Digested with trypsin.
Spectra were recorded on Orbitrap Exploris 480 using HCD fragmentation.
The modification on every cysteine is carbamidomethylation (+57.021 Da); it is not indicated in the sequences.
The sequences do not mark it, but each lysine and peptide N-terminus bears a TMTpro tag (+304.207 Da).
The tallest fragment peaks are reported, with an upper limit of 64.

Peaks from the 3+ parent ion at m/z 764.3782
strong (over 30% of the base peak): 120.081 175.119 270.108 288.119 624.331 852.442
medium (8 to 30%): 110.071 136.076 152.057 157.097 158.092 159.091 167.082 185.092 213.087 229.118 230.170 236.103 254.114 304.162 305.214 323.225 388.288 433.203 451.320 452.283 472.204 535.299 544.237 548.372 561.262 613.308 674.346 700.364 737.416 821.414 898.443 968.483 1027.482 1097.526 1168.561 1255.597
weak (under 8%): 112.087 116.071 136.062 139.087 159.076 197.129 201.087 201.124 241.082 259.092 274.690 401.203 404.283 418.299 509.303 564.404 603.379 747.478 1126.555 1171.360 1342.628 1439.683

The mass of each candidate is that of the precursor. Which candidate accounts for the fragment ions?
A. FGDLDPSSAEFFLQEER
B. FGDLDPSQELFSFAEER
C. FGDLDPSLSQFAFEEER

Pick A, FGDLDPSSAEFFLQEER. How many b and y ions does each candidate match? 17 for A, 11 for B and 11 for C.

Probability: 99%
Ions assigned:
b5 852.44
immonium F 120.08
b3 624.33
y1 175.12
SAE internal 288.12
SAE-H2O internal 270.11
y7 968.48
y6 821.41
y5 674.35
DP internal 213.09
b1 452.28
y8 1097.53
PS-CO internal 157.10
tag ion 305.21
y4 561.26
b4 737.42
y2 304.16
y1-NH3 158.09
PS internal 185.09
y10 1255.60
PS-H2O internal 167.08
y9 1168.56
y3 433.20
DL internal 229.12
PSSAE internal 472.20
y4-NH3 544.24
y11 1342.63
SA internal 159.08
b2 509.30
EE-H2O internal 241.08
immonium R-NH3 112.09
y12 1439.68
AE internal 201.09
DL-CO internal 201.12
EE internal 259.09